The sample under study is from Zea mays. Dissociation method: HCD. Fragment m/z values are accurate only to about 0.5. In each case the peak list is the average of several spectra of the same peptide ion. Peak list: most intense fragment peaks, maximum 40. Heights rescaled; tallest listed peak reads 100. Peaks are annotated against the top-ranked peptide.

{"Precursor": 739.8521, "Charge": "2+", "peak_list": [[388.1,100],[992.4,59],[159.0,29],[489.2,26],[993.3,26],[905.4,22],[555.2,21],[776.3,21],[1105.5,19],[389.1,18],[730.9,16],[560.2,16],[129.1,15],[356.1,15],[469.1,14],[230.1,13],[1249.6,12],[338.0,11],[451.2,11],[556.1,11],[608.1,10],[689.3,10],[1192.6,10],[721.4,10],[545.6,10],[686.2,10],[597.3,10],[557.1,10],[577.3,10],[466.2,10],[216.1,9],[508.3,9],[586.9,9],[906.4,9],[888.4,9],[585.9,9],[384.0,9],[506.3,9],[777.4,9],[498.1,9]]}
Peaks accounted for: 388.1 is y4; 489.2 is y5; 560.2 is y6; 689.3 is y7; 776.3 is y8; 905.4 is y9; 992.4 is y10; 1105.5 is y11; 1192.6 is y12; 1249.6 is y13; 159.0 is b2; 230.1 is b3; 129.1 is y1-18; 216.1 is y2-18; 888.4 is y9-17; 356.1 is b5-18; 469.1 is b6-18; 730.9 is precursor-18^2+; 389.1 is y4 iso1; 777.4 is y8 iso1; 906.4 is y9 iso1; 993.3 is y10 iso1
Call: TGAGSLSESEATPGSK
Estimated confidence: 99%
Modified residues: none
Calculated mass: 1477.6896 Da
Explained intensity: 72%
Cleavages seen: 11 of 15